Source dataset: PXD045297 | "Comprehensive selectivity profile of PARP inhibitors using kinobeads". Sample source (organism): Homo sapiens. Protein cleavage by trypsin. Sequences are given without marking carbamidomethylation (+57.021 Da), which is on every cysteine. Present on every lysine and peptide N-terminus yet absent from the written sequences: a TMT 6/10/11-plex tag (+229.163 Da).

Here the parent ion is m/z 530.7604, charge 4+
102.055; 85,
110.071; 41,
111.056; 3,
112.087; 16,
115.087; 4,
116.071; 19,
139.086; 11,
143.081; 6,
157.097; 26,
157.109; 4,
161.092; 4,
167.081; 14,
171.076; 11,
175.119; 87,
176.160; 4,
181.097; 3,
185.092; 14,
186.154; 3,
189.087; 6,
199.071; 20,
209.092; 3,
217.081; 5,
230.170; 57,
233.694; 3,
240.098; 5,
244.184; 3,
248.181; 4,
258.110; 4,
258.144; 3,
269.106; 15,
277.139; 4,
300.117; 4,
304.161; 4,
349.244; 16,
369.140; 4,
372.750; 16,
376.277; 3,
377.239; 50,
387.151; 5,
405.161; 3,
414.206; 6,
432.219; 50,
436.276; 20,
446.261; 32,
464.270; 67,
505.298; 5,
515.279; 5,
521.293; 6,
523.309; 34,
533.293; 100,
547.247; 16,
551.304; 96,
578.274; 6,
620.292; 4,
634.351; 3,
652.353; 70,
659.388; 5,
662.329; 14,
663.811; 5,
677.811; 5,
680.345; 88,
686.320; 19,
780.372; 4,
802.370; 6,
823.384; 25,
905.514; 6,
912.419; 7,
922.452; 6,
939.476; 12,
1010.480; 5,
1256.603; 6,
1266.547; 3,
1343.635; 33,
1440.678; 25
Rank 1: FSSEPSTSEVHRDQER (0.99)
Mods: only the fixed ones
Elemental formula: C85[13C]4H139N26[15N]O33
Cleavages seen: 12 of 15
From protein: Isoform 3 of Tyrosine-protein kinase Fer (FER, P16591-3)
Position in protein: 30-45
Species: Homo sapiens
Specificity: one end was not made by the enzyme
Order not shown by the fragments: S8-E9, V10-R12
Fragment assignments: 102.055 is Imm-E; 110.071 is Imm-H; 112.087 is Imm-R-NH3; 157.097 is int. PS-CO; 157.109 is y1-H2O; 161.092 is int. ST-CO; 167.081 is int. PS-H2O; 171.076 is int. ST-H2O; 175.119 is y1; 185.092 is int. PS; 189.087 is int. ST; 199.071 is int. SE-H2O; 217.081 is int. SE; 230.170 is cleaved tag; 240.098 is int. QE-H2O; 258.110 is int. QE; 304.161 is y2; 349.244 is a1; 377.239 is b1; 405.161 is int. STSE; 414.206 is y3-H2O; 432.219 is y3; 436.276 is a2; 446.261 is b2-H2O; 464.270 is b2; 523.309 is a3; 533.293 is b3-H2O; 547.247 is y4; 551.304 is b3; 578.274 is y9++; 620.292 is y10-NH3++; 652.353 is a4; 662.329 is b4-H2O; 663.811 is y11-NH3++; 680.345 is b4; 686.320 is y5-NH3; 823.384 is y6-NH3; 922.452 is y7-NH3; 939.476 is y7; 1256.603 is y10; 1343.635 is y11; 1440.678 is y12